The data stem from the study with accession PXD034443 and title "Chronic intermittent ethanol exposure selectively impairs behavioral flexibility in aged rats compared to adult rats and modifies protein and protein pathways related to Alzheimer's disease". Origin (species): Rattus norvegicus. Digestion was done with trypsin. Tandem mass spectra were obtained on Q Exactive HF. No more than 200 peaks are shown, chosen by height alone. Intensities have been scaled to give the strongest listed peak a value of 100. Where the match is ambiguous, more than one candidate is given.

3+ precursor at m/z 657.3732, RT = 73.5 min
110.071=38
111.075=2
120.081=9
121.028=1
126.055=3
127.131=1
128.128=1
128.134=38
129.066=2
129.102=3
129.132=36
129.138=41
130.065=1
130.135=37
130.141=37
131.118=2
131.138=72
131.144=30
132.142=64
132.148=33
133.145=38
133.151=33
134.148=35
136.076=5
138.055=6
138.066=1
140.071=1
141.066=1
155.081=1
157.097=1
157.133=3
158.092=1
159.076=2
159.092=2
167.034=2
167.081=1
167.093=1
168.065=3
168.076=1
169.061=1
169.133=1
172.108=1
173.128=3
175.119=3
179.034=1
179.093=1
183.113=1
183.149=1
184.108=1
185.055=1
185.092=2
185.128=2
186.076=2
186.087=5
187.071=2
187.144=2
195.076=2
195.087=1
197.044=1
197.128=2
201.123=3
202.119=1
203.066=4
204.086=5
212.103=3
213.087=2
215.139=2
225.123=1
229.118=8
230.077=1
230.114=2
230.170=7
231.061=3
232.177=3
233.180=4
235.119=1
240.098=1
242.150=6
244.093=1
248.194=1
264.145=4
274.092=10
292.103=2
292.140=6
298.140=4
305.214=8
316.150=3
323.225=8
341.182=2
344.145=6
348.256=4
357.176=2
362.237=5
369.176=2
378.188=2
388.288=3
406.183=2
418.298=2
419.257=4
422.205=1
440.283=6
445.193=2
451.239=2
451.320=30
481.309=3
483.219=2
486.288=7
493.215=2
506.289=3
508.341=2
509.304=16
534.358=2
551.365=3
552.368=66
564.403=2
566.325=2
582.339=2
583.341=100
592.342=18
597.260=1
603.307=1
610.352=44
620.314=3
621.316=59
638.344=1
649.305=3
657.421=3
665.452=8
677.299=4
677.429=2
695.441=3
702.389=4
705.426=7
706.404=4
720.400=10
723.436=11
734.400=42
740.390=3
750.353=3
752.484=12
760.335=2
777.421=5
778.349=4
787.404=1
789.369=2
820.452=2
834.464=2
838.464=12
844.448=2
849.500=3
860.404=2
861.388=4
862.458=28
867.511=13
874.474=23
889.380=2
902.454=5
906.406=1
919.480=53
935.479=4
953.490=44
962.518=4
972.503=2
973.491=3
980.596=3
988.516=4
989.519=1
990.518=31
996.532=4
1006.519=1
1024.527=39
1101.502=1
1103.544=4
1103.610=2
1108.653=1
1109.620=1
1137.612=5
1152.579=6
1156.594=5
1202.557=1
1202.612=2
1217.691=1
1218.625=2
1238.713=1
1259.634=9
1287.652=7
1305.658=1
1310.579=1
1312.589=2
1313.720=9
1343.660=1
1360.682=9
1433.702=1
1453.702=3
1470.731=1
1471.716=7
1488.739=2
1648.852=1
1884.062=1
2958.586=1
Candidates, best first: {"(+304.21)-NSDIQGALDSITK(+304.21)": 0.99}
Monoisotopic mass: 1969.0977 Da; Precursor mass error: +0.0 ppm; Matched intensity: 60%; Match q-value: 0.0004; Protein: Laminin subunit beta-1 (Lamb1, A0A8I5ZQ25); Taxon: Rattus norvegicus; Residues whose order the peaks leave open: none
Peak labels: reporter at 127.131, reporter at 128.128, reporter at 128.134, GA internal at 129.066, reporter at 129.132, reporter at 129.138, reporter at 130.135, reporter at 130.141, reporter at 131.138, reporter at 131.144, reporter at 132.142, reporter at 132.148, reporter at 133.145, reporter at 133.151, reporter at 134.148, AL-CO internal at 157.133, QG-CO internal at 158.092, SI-CO internal at 173.128, SI-H2O internal at 183.113, SD-H2O internal at 185.055, AL internal at 185.128, QG internal at 186.087, IT-CO internal at 187.144, IT-H2O internal at 197.128, SI internal at 201.123, SD internal at 203.066, IT internal at 215.139, DI internal at 229.118, IQ internal at 242.150, SDI-H2O internal at 298.140, intact tag at 305.214, SDI internal at 316.150, DIQ internal at 357.176, b1 at 419.257, y1 at 451.320, b2 at 506.289, y2-H2O at 534.358, y2 at 552.368, b3-H2O at 603.307, y9-NH3++ at 610.352, b3 at 621.316, y3 at 665.452, a4 at 706.404, b4 at 734.400, y4 at 752.484, a5 at 834.464, b5-H2O at 844.448, y5-H2O at 849.500, b5 at 862.458, y5 at 867.511, b6-NH3 at 902.454, b6 at 919.480, a7 at 962.518, b7-H2O at 972.503, b7-NH3 at 973.491, y6 at 980.596, b7 at 990.518, b8 at 1103.610, y8 at 1108.653, b9 at 1218.625, b10-H2O at 1287.652, b10 at 1305.658